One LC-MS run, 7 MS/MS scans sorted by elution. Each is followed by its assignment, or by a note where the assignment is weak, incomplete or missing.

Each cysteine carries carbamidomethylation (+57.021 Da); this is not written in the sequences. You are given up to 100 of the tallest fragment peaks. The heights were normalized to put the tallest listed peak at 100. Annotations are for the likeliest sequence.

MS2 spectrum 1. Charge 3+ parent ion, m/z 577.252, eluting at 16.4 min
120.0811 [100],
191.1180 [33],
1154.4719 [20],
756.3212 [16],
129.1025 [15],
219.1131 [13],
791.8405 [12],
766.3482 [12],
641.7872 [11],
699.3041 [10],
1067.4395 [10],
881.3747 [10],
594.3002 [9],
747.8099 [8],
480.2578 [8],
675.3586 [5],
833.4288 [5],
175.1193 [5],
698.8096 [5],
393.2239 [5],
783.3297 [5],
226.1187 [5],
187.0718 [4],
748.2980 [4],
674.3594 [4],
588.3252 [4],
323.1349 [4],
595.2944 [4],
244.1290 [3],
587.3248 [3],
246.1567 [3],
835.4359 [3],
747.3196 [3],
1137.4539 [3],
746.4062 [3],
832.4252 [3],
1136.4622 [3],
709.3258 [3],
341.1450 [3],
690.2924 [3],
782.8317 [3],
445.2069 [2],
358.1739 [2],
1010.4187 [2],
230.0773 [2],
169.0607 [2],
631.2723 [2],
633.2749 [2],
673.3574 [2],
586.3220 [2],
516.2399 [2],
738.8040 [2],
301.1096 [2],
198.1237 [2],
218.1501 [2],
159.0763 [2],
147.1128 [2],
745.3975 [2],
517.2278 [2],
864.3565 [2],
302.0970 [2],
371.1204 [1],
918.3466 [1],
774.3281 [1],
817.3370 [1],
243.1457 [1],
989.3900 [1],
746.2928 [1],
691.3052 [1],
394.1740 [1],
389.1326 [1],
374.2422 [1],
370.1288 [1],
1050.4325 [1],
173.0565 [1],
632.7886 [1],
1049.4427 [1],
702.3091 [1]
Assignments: nothing assigned
Peptide: unassigned
Precursor neutral mass: 1728.734 Da

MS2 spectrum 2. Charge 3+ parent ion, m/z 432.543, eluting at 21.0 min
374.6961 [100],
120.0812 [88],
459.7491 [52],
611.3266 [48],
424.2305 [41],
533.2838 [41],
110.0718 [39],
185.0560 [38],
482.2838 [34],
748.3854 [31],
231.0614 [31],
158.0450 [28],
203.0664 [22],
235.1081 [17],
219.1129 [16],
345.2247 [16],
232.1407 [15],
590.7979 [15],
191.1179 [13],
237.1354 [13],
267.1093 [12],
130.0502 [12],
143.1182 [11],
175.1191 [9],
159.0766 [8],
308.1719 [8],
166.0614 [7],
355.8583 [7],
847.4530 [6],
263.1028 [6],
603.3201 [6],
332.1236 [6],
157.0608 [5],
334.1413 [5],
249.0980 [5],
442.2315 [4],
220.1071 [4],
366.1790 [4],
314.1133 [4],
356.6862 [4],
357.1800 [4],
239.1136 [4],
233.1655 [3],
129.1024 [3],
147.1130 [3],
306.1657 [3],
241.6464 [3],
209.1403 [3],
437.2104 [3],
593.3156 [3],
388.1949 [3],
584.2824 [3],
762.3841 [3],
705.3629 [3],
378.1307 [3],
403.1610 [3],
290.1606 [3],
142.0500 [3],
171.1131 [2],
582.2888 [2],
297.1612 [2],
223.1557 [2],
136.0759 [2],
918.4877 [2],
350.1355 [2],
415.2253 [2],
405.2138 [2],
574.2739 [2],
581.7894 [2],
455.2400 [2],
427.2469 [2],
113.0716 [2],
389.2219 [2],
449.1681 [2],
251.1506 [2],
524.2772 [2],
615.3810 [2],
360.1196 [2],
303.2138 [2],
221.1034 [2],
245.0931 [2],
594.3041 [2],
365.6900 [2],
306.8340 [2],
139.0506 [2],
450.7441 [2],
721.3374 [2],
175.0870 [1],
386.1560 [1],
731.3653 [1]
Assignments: nothing assigned
Peptide: no confident match
Precursor neutral mass: 1294.607 Da

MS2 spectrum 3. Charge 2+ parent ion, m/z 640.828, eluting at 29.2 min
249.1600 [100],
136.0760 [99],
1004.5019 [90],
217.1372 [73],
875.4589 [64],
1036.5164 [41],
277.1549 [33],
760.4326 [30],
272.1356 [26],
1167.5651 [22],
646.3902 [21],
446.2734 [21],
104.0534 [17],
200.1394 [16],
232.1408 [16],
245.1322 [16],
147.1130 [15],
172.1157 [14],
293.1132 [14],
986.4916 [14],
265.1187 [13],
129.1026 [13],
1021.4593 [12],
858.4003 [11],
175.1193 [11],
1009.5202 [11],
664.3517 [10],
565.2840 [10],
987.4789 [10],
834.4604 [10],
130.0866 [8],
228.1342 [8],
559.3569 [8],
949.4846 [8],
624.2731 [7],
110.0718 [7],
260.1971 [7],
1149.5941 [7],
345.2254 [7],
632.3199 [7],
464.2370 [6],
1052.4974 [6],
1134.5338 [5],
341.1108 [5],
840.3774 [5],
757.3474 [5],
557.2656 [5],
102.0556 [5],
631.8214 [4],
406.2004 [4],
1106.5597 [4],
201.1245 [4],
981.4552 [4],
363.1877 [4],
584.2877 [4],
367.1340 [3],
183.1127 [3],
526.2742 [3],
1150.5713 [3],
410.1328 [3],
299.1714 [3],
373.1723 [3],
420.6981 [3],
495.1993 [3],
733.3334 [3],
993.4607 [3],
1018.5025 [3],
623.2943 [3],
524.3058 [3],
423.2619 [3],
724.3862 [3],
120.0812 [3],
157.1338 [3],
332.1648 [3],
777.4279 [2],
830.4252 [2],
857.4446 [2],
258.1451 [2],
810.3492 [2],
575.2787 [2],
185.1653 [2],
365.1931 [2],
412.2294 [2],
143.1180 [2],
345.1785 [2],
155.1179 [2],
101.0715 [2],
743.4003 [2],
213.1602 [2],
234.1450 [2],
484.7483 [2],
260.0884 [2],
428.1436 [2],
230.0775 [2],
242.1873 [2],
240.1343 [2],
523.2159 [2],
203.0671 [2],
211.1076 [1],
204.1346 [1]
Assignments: 147.11 y1 +K | 363.19 y3 +SE | 464.24 y4 +T | 565.28 y5 +T | 664.35 y6 +V | 834.46 y8 +GL | 949.48 y9 +D | 1036.52 y10 +S | 1149.59 y11 +L | 245.13 b2 +ML | 332.16 b3 +S | 1134.53 b11 | 129.10 y1-H2O | 130.09 y1-NH3 | 258.15 y2-H2O | 345.18 y3-H2O | 1018.50 y10-H2O | 987.48 b10-H2O | 217.14 a2 | 631.82 parent-H2O(2+) | 260.09 internal SDG | 373.17 internal LSDG | 102.06 imm. E | 104.05 imm. M
Peptide: MLSDGLVTTSEK (very likely)
Intensity explained: 25%
Backbone bonds with an ion: 9 of 11
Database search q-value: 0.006
Protein match: Peptidase A2 domain-containing protein (GPY51_15580, A0A6L9JR12)
Precursor neutral mass: 1279.641 Da
Looks chimeric with: IYEDNSLTIGR [z=2] - 175.12 y1 | 232.14 y2 | 277.15 b2 | 345.23 y3 | 406.20 b3 | 446.27 y4 | 559.36 y5 | 646.39 y6 | 760.43 y7 | 875.46 y8 | 1004.50 y9 | 1167.57 y10

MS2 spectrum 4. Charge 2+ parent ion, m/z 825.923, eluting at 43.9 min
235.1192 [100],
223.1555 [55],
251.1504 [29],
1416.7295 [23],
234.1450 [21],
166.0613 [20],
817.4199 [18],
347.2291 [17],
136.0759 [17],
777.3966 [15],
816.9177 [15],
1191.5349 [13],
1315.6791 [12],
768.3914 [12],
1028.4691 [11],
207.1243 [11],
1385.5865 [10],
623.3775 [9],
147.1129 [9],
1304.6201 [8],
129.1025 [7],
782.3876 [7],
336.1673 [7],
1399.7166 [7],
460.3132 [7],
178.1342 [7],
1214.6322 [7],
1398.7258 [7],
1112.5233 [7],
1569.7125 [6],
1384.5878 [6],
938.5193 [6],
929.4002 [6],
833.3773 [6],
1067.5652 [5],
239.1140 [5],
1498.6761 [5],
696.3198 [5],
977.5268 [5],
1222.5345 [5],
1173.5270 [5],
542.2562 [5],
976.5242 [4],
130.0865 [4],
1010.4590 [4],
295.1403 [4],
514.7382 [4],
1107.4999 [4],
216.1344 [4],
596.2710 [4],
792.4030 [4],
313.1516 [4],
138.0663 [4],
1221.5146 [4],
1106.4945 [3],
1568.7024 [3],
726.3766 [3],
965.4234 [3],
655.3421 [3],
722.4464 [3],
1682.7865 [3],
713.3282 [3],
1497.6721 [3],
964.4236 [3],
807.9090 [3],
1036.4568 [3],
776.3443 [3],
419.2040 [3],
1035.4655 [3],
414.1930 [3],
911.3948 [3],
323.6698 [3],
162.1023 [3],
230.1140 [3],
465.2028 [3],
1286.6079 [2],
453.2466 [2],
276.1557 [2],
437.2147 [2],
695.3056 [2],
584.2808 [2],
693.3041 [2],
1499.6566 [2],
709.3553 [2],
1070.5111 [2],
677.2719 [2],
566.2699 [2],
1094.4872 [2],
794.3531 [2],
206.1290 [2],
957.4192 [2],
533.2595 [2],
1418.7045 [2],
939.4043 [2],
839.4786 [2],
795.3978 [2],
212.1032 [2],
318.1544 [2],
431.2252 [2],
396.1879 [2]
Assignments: nothing assigned
Peptide: unassigned
Precursor neutral mass: 1649.831 Da

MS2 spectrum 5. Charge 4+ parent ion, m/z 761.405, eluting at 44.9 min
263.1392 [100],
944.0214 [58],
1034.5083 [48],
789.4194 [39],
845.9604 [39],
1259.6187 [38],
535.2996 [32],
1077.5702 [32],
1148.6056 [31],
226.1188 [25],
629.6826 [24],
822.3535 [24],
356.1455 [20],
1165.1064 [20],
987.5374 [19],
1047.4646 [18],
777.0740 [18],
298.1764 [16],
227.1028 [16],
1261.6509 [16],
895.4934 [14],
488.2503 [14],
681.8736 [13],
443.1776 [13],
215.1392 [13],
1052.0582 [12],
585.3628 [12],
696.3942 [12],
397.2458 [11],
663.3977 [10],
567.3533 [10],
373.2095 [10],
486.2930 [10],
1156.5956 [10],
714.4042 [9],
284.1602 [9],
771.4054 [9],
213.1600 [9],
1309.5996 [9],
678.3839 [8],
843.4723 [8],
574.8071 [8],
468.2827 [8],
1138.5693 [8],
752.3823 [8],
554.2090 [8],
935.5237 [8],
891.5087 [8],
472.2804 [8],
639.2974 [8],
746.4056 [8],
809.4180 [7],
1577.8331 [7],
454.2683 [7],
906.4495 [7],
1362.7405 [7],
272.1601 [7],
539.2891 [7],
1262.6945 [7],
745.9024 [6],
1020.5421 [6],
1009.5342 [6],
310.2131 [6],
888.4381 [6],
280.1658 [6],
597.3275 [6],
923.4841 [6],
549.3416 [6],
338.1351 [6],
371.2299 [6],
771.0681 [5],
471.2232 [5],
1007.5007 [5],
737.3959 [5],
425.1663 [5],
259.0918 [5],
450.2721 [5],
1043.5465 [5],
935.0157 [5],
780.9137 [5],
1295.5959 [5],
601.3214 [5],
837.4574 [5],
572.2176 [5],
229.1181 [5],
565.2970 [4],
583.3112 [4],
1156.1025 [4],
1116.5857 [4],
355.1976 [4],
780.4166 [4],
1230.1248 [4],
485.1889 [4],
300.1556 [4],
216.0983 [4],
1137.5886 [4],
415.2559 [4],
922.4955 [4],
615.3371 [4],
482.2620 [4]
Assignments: nothing assigned
Peptide: no reliable match
Precursor neutral mass: 3041.591 Da

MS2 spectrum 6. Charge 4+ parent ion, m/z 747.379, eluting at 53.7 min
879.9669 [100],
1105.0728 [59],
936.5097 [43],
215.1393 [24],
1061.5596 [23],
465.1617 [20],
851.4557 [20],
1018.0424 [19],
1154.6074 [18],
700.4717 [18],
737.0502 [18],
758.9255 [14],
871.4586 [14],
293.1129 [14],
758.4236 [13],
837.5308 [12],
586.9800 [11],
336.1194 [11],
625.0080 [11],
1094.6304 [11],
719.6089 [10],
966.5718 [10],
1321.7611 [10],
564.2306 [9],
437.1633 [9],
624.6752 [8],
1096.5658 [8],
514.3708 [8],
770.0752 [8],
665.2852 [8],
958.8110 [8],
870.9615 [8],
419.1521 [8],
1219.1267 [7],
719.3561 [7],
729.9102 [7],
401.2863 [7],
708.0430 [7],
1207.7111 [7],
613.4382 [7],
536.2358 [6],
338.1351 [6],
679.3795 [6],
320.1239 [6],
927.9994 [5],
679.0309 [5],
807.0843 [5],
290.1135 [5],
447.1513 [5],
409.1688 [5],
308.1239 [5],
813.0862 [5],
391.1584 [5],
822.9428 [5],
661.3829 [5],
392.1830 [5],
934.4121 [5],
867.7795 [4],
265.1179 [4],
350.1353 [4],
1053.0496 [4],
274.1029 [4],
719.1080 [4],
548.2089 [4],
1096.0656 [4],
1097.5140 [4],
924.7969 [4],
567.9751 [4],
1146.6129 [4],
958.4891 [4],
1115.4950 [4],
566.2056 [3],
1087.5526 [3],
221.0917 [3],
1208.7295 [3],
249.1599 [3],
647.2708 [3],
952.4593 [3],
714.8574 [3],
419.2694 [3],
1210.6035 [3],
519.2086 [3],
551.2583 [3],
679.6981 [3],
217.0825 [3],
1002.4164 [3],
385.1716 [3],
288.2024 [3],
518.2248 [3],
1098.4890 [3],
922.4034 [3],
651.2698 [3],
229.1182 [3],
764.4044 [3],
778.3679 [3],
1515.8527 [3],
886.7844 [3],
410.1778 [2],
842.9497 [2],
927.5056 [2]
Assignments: nothing assigned
Peptide: unidentified
Precursor neutral mass: 2985.487 Da

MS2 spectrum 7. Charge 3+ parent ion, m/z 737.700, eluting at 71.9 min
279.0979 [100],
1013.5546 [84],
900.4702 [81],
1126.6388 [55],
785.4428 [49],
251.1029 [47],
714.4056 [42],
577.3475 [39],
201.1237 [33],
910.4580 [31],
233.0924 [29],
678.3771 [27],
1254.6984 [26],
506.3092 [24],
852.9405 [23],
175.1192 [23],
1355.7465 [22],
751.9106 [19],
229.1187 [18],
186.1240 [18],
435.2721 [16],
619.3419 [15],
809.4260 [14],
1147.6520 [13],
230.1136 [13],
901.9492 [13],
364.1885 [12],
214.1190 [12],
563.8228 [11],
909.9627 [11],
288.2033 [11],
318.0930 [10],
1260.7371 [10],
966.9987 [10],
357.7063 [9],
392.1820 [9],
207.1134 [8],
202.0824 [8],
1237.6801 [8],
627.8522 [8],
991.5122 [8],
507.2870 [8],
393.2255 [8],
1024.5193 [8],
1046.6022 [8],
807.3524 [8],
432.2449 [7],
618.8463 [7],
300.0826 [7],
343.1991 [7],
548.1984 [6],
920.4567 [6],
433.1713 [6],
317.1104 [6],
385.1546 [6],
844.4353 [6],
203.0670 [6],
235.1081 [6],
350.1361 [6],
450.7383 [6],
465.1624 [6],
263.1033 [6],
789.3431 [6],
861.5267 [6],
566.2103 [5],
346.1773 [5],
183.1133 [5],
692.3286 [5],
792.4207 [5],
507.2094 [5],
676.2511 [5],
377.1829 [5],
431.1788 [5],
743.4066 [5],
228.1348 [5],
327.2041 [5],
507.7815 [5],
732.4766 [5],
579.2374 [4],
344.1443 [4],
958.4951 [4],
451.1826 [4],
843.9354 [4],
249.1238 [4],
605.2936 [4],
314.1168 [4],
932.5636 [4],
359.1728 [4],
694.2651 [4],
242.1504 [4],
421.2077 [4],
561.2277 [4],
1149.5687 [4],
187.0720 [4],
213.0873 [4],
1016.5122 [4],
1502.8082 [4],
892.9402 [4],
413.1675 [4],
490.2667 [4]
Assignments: nothing assigned
Peptide: none found
Precursor neutral mass: 2210.078 Da
Part of the spectrum fits: YDINSDFTQLLDAHAAFLR [z=3] - 175.12 y1 | 279.10 b2 | 288.20 y2 | 392.18 b3 | 435.27 y3 | 506.31 y4 | 577.35 y5 | 714.41 y6 | 785.44 y7 | 900.47 y8 | 1013.55 y9 | 1126.64 y10 | 1254.70 y11 | 1355.75 y12 | 1502.81 y13

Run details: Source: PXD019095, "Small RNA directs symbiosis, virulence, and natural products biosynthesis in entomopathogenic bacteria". Derived from Photorhabdus laumondii. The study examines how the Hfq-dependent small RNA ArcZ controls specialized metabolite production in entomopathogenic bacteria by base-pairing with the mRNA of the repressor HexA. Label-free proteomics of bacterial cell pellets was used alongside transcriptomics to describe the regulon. The protease here was trypsin. The measurements were made on Q Exactive.